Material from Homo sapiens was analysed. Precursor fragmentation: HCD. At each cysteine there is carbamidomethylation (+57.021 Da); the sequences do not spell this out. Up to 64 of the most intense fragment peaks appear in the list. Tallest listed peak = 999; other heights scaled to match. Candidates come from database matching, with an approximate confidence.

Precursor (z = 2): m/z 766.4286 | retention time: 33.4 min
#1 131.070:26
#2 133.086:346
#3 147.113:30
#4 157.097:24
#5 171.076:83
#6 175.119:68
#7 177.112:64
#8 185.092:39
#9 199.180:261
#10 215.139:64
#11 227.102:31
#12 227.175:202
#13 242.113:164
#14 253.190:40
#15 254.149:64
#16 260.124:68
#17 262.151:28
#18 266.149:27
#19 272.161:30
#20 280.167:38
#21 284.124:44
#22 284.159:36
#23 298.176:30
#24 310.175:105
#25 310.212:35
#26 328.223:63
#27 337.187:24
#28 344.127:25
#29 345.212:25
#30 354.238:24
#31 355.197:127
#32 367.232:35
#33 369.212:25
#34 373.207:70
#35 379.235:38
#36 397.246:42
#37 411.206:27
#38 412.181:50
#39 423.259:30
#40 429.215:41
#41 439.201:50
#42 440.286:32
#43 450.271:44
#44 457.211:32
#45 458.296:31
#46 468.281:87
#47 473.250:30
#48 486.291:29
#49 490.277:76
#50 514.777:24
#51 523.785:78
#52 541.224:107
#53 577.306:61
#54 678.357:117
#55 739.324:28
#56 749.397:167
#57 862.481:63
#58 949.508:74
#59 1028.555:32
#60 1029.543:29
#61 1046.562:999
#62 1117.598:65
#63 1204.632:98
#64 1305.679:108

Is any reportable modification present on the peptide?
No reportable modification.

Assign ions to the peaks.
y1 175.119, y4 490.277, y5 577.306, y6 678.357, y7 749.397, y8 862.481, y9 949.508, y10 1046.562, y10^2+ 523.785, y11 1117.598, y12 1204.632, y13 1305.679, b2 227.175, b3 328.223, b5 486.291, y4-NH3 473.250, y10-H2O 1028.555, y10-NH3 1029.543, y10-H2O^2+ 514.777, b3-H2O 310.212, b4-H2O 397.246, b5-H2O 468.281, a2 199.180, a5 458.296, int PS-CO 157.097, int PS 185.092, int LT 215.139, int TSA-H2O 242.113, int SLA-H2O 254.149, int TSA 260.124, int SLA 272.161, int PSL-H2O 280.167, int PSL 298.176, int APSL 369.212, int LTSA 373.207

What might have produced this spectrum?
LLTSAPSLATSPAFR
Chance of being right: 99%

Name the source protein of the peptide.
Alpha-N-acetylglucosaminidase (NAGLU, P54802), residues 543 to 557.

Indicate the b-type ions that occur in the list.
b2, b3 and b5.